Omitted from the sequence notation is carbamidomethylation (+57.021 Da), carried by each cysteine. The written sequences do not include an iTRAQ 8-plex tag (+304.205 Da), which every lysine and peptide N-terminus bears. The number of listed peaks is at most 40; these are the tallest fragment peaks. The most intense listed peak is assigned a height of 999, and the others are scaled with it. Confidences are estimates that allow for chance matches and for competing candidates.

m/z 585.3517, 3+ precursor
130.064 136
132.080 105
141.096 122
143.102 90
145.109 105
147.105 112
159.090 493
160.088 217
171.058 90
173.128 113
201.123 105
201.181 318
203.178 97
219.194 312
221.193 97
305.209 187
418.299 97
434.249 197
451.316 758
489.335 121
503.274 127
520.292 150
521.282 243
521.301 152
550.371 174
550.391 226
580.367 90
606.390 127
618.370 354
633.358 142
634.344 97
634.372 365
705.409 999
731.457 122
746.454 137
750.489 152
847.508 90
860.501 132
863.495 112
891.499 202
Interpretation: ESLAWLSLVK
Confidence: 0.90
Mods: only the fixed ones | Chemical formula: C68[13C]14H136N18[15N]2O21 | Precursor mass error: -15.2 ppm | Matched intensity: 51% | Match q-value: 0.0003 | Protein: Deoxyribose-phosphate aldolase (Dera, Q91YP3) | Position in protein: 264-273 | Organism: Mus musculus
Identified fragments: 451.316 [y1], 550.391 [y2], 750.489 [y4], 434.249 [b1], 521.282 [b2], 634.372 [b3], 705.409 [b4], 891.499 [b5], 503.274 [b2-H2O], 863.495 [a5], 173.128 [internal SL-CO], 201.123 [internal SL], 159.090 [Imm-W]

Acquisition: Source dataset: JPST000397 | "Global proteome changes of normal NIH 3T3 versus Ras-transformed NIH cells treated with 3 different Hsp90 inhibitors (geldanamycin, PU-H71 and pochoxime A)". The biological source of the sample is Mus musculus. Conditions of this sample: material: cultured fibroblast cells; time: 24 h treatment; medium: DMEM with 10% fetal bovine serum; mixed in run: normal NIH-3T3 and Ras-transformed NIH-3T3 cells treated with vehicle (DMSO), geldanamycin, PU-H71 or pochoxime A. Protein cleavage by trypsin. The measurements were made on TripleTOF 5600.